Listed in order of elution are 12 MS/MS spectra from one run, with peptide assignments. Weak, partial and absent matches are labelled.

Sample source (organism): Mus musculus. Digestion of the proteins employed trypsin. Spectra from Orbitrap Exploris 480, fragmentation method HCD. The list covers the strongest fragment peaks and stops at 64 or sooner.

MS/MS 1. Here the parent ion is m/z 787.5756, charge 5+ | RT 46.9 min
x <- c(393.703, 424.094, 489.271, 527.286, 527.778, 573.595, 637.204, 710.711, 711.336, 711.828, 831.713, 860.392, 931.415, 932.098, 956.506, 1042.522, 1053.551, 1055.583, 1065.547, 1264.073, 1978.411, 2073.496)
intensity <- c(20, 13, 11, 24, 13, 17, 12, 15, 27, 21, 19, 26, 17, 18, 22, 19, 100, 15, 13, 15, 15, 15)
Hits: {"HEPLQPSAHHSAEPAEAGKAETSESSGSAPAVPEASASPK": 0.60}
Fragment annotation: {"y5+": 489.27, "y8++": 393.70, "y10+": 956.51, "y11+": 1053.55, "y11++": 527.29, "b13++": 711.34, "b16+++": 573.60, "b25+++": 860.39}

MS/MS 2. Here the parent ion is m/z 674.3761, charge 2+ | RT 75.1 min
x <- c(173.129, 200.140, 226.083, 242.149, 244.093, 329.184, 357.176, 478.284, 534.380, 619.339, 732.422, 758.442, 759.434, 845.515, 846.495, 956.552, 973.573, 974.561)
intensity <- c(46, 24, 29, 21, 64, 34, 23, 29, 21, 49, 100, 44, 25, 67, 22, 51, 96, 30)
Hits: {"SSSIQILNSATVK": 0.90}
Cleavages seen: 4 of 12
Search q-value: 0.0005
Fragment annotation: {"y6+": 619.34, "y7+": 732.42, "y8+": 845.52, "y9+": 973.57, "y9-NH3+": 956.55, "y9-H2O++": 478.28, "b3-H2O+": 244.09, "b4-H2O+": 357.18, "internal IQ": 242.15, "internal SIQ": 329.18}

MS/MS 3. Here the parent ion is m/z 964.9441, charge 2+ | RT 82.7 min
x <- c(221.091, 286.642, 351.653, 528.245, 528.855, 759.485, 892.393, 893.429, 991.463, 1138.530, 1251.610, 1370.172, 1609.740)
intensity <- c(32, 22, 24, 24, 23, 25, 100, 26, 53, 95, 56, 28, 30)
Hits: {"GYVDDQLFVSYNHESR": 0.90}
Cleavages seen: 7 of 15
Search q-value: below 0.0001
Fragment annotation: {"y4+": 528.25, "y7+": 892.39, "y8+": 991.46, "y9+": 1138.53, "y10+": 1251.61, "y13+": 1609.74, "b2+": 221.09}

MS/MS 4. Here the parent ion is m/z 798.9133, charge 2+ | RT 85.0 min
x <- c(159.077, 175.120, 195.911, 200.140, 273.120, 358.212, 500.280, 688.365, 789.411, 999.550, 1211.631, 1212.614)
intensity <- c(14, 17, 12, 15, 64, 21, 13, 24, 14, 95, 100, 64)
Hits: {"SANIPDPLTPSESIR": 0.99}
Cleavages seen: 7 of 14
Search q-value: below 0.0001
Fragment annotation: {"y1+": 175.12, "y6+": 688.37, "y7+": 789.41, "y9+": 999.55, "y9++": 500.28, "y11+": 1211.63, "b2+": 159.08, "b3+": 273.12, "y3-NH3+": 358.21}

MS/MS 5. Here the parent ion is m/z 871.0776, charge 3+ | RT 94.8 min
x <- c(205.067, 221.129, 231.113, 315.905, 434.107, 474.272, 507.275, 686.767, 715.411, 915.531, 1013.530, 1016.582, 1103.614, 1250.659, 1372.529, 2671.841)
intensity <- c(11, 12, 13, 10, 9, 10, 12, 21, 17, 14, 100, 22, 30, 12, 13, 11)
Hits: {"M(ox)AEQHDLETDADLLPEQEEIIR": 0.60}
Fragment annotation: {"y8+": 1013.53, "y8++": 507.28, "b12+": 1372.53, "b12++": 686.77}

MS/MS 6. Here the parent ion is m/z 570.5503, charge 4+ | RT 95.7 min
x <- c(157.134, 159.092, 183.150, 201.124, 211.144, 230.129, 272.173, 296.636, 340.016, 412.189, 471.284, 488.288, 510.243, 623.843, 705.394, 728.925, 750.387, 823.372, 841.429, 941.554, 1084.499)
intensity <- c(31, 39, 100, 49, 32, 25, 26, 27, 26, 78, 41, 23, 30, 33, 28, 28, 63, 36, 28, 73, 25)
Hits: {"DTRHPTDPLASFPGLRLEEK": 0.60}
Fragment annotation: {"y8+": 941.55, "y11++": 623.84, "b4+": 510.24, "b7+": 823.37, "b7++": 412.19}

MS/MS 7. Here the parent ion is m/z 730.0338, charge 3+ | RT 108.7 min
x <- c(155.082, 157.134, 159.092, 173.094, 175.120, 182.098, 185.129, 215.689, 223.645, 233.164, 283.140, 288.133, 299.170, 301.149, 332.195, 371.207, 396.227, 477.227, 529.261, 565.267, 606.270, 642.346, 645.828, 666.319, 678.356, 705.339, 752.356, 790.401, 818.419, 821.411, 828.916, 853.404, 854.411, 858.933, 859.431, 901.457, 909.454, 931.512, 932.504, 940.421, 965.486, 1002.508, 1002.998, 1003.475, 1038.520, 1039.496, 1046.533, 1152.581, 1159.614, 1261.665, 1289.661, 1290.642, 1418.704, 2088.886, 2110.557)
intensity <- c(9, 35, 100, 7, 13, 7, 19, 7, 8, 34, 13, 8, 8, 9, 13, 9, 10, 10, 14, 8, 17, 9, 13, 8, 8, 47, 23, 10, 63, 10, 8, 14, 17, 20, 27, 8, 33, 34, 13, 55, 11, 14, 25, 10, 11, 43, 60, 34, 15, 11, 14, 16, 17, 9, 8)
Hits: {"LAWTGIQEHLVSTGFNQMR": 0.99}
Cleavages seen: 11 of 18
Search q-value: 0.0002
Fragment annotation: {"y1+": 175.12, "y6+": 752.36, "y7+": 853.40, "y8+": 940.42, "y9+": 1039.50, "y10+": 1152.58, "y11+": 1289.66, "y12+": 1418.70, "y15++": 858.93, "y16++": 909.45, "y17++": 1002.51, "b2+": 185.13, "b3+": 371.21, "y14-H2O++": 821.41, "a2+": 157.13, "internal WT": 288.13, "imm(W)": 159.09, "y15++ isotope": 859.43}
Probably co-isolated: AGATLDILVENMGR [z=2] - b4+ 301.15, y4+ 477.23, b6+ 529.26, y5+ 606.27, b7+ 642.35, y6+ 705.34, y7+ 818.42, y8+ 931.51, y9+ 1046.53, y10+ 1159.61

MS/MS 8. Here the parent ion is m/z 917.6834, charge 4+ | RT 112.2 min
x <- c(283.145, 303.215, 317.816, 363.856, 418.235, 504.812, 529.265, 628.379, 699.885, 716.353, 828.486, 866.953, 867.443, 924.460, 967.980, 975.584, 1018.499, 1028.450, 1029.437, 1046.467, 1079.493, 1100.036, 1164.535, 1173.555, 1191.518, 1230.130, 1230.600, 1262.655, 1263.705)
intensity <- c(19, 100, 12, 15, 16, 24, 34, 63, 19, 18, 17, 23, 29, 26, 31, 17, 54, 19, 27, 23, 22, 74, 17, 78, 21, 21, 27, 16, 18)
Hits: {"LDSTGELDNTYIFYTSDNGYHTGQFSLPIDKR": 0.90}
Cleavages seen: 13 of 31
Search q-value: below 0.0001
Fragment annotation: {"y2+": 303.22, "y3+": 418.24, "y5+": 628.38, "y7+": 828.49, "y12++": 699.89, "y15++": 866.95, "y16++": 924.46, "y17++": 967.98, "y18++": 1018.50, "y19++": 1100.04, "y20++": 1173.56, "b7+": 716.35, "b10+": 1046.47, "y20-H2O++": 1164.54, "b10-H2O+": 1028.45, "b10-NH3+": 1029.44, "b11-H2O+": 1191.52}

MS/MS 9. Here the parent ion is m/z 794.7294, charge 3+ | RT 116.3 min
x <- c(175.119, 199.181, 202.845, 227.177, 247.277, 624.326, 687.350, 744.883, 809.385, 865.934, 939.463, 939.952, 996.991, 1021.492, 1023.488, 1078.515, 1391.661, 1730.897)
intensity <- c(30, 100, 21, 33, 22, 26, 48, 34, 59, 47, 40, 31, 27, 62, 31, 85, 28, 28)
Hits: {"LIYDFIEDQGGLEAVRQEMR": 0.90}
Cleavages seen: 7 of 19
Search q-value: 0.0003
Fragment annotation: {"y1+": 175.12, "y12++": 687.35, "y14++": 809.39, "y15++": 865.93, "y16++": 939.46, "y17++": 996.99, "y18++": 1078.52, "b2+": 227.18, "a2+": 199.18}

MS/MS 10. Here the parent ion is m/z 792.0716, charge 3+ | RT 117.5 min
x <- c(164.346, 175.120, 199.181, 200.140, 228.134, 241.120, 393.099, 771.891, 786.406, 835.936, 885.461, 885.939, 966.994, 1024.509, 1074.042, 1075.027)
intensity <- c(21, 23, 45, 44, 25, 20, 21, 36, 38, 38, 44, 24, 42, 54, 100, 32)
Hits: {"QVVDYVQAQERELLEAVNDR": 0.90}
Cleavages seen: 7 of 19
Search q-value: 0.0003
Fragment annotation: {"y1+": 175.12, "y13++": 771.89, "y14++": 835.94, "y15++": 885.46, "y16++": 966.99, "y17++": 1024.51, "y18++": 1074.04, "b2+": 228.13, "a2+": 200.14, "precursor-NH3+++": 786.41}

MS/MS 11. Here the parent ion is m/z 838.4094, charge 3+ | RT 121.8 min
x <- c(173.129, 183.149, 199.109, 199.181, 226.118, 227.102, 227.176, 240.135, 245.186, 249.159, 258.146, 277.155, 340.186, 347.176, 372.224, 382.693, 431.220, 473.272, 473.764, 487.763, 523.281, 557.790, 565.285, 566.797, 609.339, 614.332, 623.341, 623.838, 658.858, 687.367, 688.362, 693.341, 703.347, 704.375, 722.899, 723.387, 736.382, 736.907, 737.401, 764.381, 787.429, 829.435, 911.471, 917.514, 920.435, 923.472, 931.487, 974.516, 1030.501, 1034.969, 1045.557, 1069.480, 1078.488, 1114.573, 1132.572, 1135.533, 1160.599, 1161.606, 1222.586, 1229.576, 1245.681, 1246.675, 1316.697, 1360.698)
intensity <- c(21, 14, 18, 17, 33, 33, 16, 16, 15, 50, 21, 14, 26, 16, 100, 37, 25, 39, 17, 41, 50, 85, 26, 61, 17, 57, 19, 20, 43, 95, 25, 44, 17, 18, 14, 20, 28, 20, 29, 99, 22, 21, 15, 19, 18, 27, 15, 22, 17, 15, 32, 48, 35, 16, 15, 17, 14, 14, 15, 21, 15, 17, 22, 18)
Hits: {"SRQDSILSSFTHYTSEGDGSLLL": 0.90}
Cleavages seen: 6 of 22
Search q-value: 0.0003
Fragment annotation: {"y2+": 245.19, "y21++": 1135.53, "b11+": 1222.59, "b16++": 920.44, "b19++": 1034.97, "b20++": 1078.49, "y2-H2O+": 227.18, "b20-H2O++": 1069.48}

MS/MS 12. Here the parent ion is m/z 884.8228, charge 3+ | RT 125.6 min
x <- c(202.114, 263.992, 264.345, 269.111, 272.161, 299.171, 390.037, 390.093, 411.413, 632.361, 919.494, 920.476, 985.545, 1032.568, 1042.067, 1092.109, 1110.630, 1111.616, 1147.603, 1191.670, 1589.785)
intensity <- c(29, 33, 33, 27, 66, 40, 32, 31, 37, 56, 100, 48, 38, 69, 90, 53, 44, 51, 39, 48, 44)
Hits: {"TAVAQVIGDRVPQWVLGMVGEIVSK": 0.90}
Cleavages seen: 7 of 24
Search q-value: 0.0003
Fragment annotation: {"y6+": 632.36, "y9+": 919.49, "y10+": 1032.57, "y18++": 985.55, "y19++": 1042.07, "b3+": 272.16, "b11+": 1110.63, "internal VAQ": 299.17}